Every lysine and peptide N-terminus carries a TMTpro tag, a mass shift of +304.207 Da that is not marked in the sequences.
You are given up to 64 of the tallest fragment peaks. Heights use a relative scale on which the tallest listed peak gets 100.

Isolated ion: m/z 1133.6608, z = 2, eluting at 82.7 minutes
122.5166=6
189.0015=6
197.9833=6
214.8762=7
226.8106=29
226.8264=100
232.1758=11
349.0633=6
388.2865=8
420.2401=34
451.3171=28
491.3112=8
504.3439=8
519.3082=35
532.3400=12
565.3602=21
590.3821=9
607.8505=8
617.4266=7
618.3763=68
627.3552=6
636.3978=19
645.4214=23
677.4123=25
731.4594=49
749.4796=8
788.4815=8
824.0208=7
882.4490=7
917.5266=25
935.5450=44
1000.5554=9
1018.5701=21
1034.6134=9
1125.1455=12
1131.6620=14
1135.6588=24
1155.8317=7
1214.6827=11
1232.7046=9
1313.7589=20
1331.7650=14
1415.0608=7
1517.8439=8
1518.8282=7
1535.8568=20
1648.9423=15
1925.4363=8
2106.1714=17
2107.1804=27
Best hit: DVVIGETITVGELANK
Certainty: secure, 99%
Share of listed intensity explained: 61%; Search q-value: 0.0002
Marked peaks:
b1: 420.24
y1: 451.32
a2: 491.31
b2: 519.31
y2: 565.36
a3: 590.38
b3: 618.38
y3: 636.40
b4: 731.46
y4: 749.48
b5: 788.48
b6: 917.53
y6: 935.55
b7-H2O: 1000.56
b7: 1018.57
y7: 1034.61
p-NH3(2+): 1125.15
b8: 1131.66
y8: 1135.66
b9-H2O: 1214.68
b9: 1232.70
b10-H2O: 1313.76
b10: 1331.77
b12: 1517.84
y12-NH3: 1518.83
y12: 1535.86
y13: 1648.94

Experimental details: Cleaved with trypsin. Run on Orbitrap Fusion Lumos.